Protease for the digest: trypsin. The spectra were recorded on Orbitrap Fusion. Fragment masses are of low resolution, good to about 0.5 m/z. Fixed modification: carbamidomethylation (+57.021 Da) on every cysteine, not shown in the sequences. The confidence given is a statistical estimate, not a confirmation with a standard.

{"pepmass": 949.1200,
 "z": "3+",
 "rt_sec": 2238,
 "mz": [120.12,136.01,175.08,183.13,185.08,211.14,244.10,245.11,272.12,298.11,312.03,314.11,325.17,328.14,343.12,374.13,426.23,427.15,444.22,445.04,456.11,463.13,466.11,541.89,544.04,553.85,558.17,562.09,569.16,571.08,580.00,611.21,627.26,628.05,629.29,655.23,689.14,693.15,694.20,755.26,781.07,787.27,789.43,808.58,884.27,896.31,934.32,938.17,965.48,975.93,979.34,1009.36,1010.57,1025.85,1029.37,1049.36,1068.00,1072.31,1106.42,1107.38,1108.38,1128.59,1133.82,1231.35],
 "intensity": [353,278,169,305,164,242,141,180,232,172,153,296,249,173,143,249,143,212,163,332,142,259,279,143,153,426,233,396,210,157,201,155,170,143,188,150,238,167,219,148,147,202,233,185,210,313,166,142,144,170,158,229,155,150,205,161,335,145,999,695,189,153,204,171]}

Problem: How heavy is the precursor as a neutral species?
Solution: With 1.00728 as the proton mass, (m/z − 1.00728) × 3 = 2844.338 Da.

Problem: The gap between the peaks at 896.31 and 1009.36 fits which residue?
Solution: Measured gap 113.05 versus residue mass 113.08: a match to leucine or isoleucine (L/I).

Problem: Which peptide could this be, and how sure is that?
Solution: ESYTVMPSPFEPLNFPLSDEVYQR [99%]

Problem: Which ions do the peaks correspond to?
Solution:
175.08	y1
466.11	y3
694.20	y5
896.31	y7
1009.36	y8
1106.42	y9
553.85	y9^2
627.26	y10^2
789.43	y13^2
1068.00	y18^2
463.13	b4-H2O
562.09	b5-H2O
693.15	b6-H2O
975.93	y16^2 or b17^2
120.12	immonium F
136.01	immonium Y
1107.38	y9 iso1

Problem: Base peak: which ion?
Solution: The peak at m/z 1106.42 belongs to y9, i.e. the last 9 residues (PLSDEVYQR), charge 1+.

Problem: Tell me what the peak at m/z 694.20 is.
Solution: m/z 694.20 is y5: the last 5 residues (EVYQR), charge 1+.

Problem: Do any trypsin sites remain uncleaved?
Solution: Zero missed sites.